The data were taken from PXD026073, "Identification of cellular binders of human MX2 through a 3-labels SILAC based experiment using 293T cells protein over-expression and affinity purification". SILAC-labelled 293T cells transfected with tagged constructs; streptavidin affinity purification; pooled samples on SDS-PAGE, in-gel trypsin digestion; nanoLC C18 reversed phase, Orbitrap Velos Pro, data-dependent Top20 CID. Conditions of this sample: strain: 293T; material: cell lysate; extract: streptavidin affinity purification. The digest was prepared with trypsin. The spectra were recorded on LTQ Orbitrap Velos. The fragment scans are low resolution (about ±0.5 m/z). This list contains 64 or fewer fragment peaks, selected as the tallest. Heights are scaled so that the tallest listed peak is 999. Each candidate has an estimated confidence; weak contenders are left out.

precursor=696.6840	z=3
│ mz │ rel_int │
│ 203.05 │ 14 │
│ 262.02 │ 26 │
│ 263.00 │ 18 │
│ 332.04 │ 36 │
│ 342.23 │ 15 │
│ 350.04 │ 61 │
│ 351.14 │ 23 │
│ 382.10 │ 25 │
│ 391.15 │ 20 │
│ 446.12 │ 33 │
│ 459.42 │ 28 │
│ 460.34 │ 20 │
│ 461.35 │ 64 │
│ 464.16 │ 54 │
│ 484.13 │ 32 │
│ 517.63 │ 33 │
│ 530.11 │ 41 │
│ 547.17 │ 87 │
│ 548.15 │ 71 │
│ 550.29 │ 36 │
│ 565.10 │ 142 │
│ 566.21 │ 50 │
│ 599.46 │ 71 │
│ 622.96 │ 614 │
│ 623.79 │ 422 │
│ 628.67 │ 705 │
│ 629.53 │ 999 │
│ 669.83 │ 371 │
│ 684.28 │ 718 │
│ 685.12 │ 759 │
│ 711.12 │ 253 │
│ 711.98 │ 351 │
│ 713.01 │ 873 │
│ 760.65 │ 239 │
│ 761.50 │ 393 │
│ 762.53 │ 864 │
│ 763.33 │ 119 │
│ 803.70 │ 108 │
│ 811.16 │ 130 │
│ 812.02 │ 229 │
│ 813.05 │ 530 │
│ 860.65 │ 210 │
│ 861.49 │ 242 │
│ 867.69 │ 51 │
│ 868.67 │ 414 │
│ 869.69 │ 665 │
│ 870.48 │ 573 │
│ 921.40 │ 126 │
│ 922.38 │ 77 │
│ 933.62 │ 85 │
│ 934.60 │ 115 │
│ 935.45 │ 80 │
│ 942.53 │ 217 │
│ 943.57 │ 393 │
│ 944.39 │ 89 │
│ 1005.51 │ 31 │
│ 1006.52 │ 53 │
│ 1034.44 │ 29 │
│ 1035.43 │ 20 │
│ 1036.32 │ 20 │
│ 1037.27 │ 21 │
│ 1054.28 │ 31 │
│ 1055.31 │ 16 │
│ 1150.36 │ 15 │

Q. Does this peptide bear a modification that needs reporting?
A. Yes, this peptide carries oxidation on M3 and a SILAC label on K18.

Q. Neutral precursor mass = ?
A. The calculation (m/z − 1.00728) × 3 returns 2087.030 Da.

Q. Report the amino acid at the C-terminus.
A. Residue: lysine (K).

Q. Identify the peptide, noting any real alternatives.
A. SDM(ox)NTVLNYIFSHAQVTK(+4)
Certainty: very strong

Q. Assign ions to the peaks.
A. 629.53: y16+++ | 713.01: y12++ | 762.53: y13++ | 869.69: b15++ | 813.05: y14++ | 943.57: y16++ | 860.65: b15-H2O++ | 565.10: b5 | 921.40: y8 | 934.60: y16-H2O++ | 547.17: b5-H2O | 922.38: y8 13C | 599.46: y10++ | 350.04: b3 | 464.16: b4 | 566.21: b5 13C | 550.29: y5 | 332.04: b3-H2O | 1054.28: b9 | 1034.44: y9 | 1035.43: y9 13C | 1055.31: b9 13C | 203.05: b2

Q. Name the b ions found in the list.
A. b2, b3, b4, b5, b9 and b15.

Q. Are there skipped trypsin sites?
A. Zero missed sites.